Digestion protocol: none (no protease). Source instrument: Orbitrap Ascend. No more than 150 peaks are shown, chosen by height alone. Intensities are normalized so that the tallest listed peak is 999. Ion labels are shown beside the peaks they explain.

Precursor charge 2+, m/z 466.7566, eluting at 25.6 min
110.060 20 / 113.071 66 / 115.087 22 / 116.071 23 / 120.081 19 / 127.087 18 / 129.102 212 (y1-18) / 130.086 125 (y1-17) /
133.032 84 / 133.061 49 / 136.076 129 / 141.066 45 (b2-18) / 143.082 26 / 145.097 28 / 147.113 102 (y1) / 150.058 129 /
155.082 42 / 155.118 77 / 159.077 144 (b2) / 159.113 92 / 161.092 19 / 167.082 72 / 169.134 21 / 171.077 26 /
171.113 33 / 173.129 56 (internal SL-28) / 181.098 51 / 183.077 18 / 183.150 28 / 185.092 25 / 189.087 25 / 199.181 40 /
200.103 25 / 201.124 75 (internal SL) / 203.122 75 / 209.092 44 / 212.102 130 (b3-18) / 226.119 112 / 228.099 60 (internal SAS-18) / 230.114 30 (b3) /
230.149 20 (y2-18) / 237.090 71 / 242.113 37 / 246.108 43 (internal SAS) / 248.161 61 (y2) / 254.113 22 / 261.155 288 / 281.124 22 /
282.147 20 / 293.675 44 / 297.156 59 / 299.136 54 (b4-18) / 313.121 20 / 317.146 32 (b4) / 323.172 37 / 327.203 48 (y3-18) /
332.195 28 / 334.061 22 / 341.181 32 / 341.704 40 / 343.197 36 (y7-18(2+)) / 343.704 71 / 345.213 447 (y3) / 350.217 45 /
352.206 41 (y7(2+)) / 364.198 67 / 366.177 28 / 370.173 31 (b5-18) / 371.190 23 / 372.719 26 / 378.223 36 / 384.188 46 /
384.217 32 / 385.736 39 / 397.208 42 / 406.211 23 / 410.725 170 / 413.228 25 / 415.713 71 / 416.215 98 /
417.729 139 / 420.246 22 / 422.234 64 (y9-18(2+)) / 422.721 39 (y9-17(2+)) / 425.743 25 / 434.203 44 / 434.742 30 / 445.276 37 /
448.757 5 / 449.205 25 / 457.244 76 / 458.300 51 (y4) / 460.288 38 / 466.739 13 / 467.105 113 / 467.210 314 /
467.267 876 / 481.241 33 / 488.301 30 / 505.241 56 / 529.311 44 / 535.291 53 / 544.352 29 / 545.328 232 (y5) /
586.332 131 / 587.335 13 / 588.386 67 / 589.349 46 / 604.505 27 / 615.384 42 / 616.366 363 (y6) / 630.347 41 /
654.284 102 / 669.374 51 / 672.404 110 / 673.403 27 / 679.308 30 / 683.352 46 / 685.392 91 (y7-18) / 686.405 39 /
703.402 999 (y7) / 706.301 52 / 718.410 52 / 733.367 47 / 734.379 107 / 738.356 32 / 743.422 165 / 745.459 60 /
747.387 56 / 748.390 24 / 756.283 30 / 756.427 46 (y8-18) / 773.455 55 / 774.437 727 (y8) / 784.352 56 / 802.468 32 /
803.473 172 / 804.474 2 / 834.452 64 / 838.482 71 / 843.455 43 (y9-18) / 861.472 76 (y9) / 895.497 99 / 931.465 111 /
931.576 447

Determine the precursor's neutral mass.
Applying (m/z − 1.00728) × 2 yields 931.499 Da.

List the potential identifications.
ASASASLPTK
Certainty: 0.99

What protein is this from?
Forkhead box protein K2 (FOXK2, Q01167), residues 608 to 617.

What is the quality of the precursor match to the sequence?
m/z (calc) = 466.7560; error = +1.3 ppm.

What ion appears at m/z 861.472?
Ion: y9. m/z: 861.472. Corresponds to the last 9 residues (SASASLPTK), charge 1+.